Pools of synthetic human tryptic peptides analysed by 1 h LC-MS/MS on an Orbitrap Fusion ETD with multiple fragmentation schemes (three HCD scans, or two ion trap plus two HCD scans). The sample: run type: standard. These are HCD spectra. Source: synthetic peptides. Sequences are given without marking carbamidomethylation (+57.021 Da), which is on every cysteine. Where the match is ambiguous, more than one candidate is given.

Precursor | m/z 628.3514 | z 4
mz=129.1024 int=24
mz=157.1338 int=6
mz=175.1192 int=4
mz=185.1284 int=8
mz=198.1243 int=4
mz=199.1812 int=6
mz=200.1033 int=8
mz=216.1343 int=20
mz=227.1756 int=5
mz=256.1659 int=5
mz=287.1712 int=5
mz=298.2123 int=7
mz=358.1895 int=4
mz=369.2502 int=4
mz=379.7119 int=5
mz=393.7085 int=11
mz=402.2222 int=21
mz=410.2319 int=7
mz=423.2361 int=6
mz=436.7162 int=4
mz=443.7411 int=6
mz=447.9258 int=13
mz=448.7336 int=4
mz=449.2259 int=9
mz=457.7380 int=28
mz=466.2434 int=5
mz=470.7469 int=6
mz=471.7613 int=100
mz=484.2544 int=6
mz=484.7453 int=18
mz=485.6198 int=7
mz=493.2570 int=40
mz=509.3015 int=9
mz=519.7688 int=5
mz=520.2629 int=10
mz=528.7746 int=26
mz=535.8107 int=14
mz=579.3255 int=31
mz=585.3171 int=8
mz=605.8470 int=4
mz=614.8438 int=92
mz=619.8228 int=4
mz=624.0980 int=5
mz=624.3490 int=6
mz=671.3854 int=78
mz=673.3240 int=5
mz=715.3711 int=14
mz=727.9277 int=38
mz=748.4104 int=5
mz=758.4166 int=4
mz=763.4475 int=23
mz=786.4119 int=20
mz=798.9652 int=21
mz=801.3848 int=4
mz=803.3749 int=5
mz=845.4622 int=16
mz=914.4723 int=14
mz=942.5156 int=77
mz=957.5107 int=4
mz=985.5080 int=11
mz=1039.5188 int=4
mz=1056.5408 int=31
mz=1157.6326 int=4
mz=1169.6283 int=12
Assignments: 157.1338 internal AL-CO | 175.1192 y1 | 185.1284 internal AL | 198.1243 internal SK-H2O | 199.1812 internal LL-CO | 200.1033 internal AQ | 216.1343 internal SK | 227.1756 internal LL | 256.1659 internal AAL | 287.1712 internal ASK | 298.2123 internal ALL | 358.1895 b6^2 | 369.2502 internal AALL | 393.7085 b7^2 | 410.2319 y12^3 | 423.2361 y8^2 | 447.9258 y13^3 | 448.7336 b8-H2O^2 | 449.2259 b8-NH3^2 | 457.7380 b8^2 | 466.2434 y4 | 471.7613 y9^2 | 484.2544 b9-H2O^2 | 484.7453 b9-NH3^2 | 485.6198 y14^3 | 493.2570 b9^2 | 509.3015 y15^3 | 519.7688 b10-H2O^2 | 520.2629 b10-NH3^2 | 528.7746 b10^2 | 535.8107 y10^2 | 579.3255 y11^2 | 585.3171 b11^2 | 614.8438 y12^2 | 624.0980 precursor-NH3^4 | 624.3490 precursor-NH3^4 M+1 | 671.3854 y13^2 | 715.3711 b6 | 727.9277 y14^2 | 748.4104 y7 | 758.4166 a7 | 763.4475 y15^2 | 786.4119 b7 | 798.9652 y16^2 | 845.4622 y8 | 914.4723 b8 | 942.5156 y9 | 957.5107 a9 | 985.5080 b9 | 1039.5188 b10-NH3 | 1056.5408 b10 | 1157.6326 y11 | 1169.6283 b11
Peptide candidates:
1. ITRETNAQAALLASKPPGPKGFSR 99%
Modifications: none; Elemental formula: C110H184N34O33; Monoisotopic mass: 2509.3765 Da; Share of listed intensity explained: 91%; Neutral mass: 2509.376 Da; Residues the ladder does not order: I1-N6, G18-K20, G21-S23